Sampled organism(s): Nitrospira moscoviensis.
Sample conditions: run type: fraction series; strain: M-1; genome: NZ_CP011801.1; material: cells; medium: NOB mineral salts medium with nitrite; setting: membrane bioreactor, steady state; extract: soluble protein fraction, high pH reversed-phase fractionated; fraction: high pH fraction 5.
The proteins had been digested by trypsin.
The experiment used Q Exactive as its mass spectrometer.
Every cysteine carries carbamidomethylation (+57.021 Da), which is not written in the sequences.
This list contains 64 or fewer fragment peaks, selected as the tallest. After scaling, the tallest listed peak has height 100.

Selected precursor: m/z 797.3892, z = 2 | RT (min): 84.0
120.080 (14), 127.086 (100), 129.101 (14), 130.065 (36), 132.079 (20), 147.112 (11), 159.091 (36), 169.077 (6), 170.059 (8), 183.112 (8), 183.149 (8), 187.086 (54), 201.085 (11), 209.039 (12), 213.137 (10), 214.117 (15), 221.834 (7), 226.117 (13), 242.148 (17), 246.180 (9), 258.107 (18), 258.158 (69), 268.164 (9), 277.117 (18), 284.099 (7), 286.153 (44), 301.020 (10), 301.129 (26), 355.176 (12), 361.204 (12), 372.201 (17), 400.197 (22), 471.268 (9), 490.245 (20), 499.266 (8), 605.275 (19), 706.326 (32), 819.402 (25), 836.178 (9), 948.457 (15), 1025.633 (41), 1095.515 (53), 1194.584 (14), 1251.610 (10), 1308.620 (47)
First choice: VWGGVFELTDEDVK, probability 99%
Modified residues: none
Theoretical neutral mass: 1592.7722 Da
Mass error: -5.3 ppm
Matched intensity: 57%
Backbone bonds with an ion: 12 of 13
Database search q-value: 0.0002
Source protein: Gamma-glutamylcyclotransferase (NITMOv2_1740, A0A0K2GB37)
Species: Nitrospira moscoviensis
Neutral mass: 1592.764 Da
Order not fixed by the main ion series: V1-W2
What each peak is: 120.080 F immonium | 129.101 y1-H2O | 147.112 y1 | 159.091 W immonium | 214.117 int(GGV) | 246.180 y2 | 258.158 a2 | 277.117 int(FE) | 286.153 b2 | 301.129 int(WGG) | 361.204 y3 | 372.201 a4 | 400.197 b4 | 471.268 a5 | 490.245 y4 | 499.266 b5 | 605.275 y5 | 706.326 y6 | 819.402 y7 | 948.457 y8 | 1095.515 y9 | 1194.584 y10 | 1251.610 y11 | 1308.620 y12